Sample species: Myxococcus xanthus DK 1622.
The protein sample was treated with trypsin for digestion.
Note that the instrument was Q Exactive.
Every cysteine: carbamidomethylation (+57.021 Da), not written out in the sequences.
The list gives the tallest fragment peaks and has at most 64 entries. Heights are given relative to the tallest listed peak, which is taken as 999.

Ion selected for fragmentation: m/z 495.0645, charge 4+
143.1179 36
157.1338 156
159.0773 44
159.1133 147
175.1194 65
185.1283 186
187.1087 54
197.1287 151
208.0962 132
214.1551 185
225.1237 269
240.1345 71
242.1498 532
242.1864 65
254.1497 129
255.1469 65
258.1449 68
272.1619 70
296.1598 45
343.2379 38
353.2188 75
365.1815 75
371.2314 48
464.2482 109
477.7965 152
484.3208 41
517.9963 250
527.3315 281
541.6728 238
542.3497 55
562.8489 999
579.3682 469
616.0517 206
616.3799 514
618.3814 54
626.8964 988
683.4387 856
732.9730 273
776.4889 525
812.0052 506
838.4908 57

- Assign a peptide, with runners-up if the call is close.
  LQLASVLKAVVSQRLVPR
Match confidence: 99%

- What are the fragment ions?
  y1+ at 175.1194; y4+ at 484.3208; y8++ at 477.7965; y9++ at 527.3315; y10++ at 562.8489; y11++ at 626.8964; y12++ at 683.4387; y13++ at 732.9730; y14++ at 776.4889; y14+++ at 517.9963; y15++ at 812.0052; y15+++ at 541.6728; y16+++ at 579.3682; b2+ at 242.1498; y2-NH3+ at 255.1469; y7-NH3+ at 838.4908; y11-NH3++ at 618.3814; b2-NH3+ at 225.1237; a2+ at 214.1551; internal LA-CO at 157.1338; internal AS at 159.0773; internal SV-CO at 159.1133; internal LA at 185.1283; internal SV at 187.1087; internal VP at 197.1287; internal ASV-H2O at 240.1345; internal LK at 242.1864; internal LAS-H2O at 254.1497; internal ASV at 258.1449; internal LAS at 272.1619; internal LASV at 371.2314